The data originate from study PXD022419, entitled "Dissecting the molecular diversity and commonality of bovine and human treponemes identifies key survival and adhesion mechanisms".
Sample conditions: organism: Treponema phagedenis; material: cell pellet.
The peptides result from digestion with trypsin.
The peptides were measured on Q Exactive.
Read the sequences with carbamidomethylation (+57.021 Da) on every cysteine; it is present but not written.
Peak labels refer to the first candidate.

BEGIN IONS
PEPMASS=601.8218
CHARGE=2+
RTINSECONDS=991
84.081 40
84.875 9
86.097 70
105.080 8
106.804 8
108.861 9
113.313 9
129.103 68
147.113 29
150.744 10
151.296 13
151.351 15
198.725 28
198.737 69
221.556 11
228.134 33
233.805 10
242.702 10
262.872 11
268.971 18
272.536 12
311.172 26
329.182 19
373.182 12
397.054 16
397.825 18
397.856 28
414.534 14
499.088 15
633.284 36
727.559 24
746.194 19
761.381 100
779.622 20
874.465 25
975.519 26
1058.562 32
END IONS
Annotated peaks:
147.113	y1
633.284	y5
761.381	y6
874.465	y7
975.519	y8
228.134	b2
329.182	b3
129.103	y1-H2O
311.172	b3-H2O
84.081	imm. K-NH3
86.097	imm. L/I
Putative peptide: LNTLKENQDK (0.99)
Chemical formula: C50H87N15O19; Calculated monoisotopic mass: 1201.6303 Da; Mass error: -1.0 ppm; Intensity explained: 51%; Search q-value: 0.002; Measured neutral mass: 1201.629 Da